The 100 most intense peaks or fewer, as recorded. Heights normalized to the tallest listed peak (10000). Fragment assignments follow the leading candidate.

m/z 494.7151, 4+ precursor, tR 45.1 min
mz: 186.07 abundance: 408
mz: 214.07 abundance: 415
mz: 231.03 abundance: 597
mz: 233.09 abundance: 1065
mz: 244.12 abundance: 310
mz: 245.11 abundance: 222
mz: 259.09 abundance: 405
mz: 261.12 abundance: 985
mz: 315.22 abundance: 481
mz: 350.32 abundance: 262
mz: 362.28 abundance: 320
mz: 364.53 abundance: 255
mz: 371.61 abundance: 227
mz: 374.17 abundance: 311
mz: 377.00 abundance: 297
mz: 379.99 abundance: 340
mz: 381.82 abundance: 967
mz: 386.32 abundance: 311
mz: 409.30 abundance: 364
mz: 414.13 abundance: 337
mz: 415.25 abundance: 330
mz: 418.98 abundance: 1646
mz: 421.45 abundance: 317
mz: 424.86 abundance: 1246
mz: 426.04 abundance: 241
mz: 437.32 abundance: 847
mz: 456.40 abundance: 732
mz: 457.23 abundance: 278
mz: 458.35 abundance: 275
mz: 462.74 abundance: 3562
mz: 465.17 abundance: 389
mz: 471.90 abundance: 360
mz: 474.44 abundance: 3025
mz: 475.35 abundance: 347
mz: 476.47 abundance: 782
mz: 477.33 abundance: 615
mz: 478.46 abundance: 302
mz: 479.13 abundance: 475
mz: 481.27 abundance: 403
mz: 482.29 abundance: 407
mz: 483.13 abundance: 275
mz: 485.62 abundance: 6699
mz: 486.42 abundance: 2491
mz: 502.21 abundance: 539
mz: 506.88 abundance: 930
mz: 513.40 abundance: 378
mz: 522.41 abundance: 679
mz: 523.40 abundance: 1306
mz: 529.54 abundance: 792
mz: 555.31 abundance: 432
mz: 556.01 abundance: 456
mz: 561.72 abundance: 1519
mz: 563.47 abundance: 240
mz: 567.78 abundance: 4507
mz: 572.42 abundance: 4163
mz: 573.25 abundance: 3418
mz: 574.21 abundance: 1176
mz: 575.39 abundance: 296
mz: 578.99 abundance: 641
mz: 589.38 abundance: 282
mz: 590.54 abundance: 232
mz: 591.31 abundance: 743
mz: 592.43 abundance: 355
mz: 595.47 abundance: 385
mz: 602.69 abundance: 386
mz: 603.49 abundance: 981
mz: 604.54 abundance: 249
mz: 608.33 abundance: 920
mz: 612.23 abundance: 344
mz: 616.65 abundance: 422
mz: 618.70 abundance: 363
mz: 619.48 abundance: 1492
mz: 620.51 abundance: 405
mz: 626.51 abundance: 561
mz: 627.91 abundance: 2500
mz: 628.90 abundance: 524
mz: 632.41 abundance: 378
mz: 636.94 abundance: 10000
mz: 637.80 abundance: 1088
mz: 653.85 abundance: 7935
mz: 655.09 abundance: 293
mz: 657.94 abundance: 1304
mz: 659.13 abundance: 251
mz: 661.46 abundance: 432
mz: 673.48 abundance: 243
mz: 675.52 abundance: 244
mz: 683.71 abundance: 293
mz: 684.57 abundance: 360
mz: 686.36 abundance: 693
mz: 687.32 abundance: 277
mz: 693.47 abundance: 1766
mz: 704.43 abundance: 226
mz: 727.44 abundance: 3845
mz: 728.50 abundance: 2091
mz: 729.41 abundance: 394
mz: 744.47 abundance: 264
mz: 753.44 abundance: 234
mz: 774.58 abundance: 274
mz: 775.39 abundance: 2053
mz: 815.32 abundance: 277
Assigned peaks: 506.88 is y7(2+); 572.42 is y8(2+) +M; 636.94 is y9(2+) +E; 424.86 is y9(3+); 693.47 is y10(2+) +I; 462.74 is y10(3+); 567.78 is y13(3+) +DEA; 591.31 is b5; 627.91 is y9-H2O(2+); 592.43 is b5 isotope
ID: QFDEAIEMTHHM(ox)WER
P(correct): 60%
Next best: QFDEAIEM(ox)THHMWER - 35%
Localization is not certain.
Neutral mass: 1974.831 Da

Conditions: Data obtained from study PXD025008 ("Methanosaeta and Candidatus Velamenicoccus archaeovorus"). Sample conditions: run type: fraction series; organism: Methanosaeta and Candidatus Velamenicoccus archaeovorus (enrichment culture); material: cells; medium: methanogenic medium with limonene as carbon source; fraction: gel slice 10. Protein digestion was performed with trypsin. Fragmentation by CID; spectra measured on LTQ Orbitrap Velos. Low-resolution MS/MS; allow 0.5 m/z on fragment masses.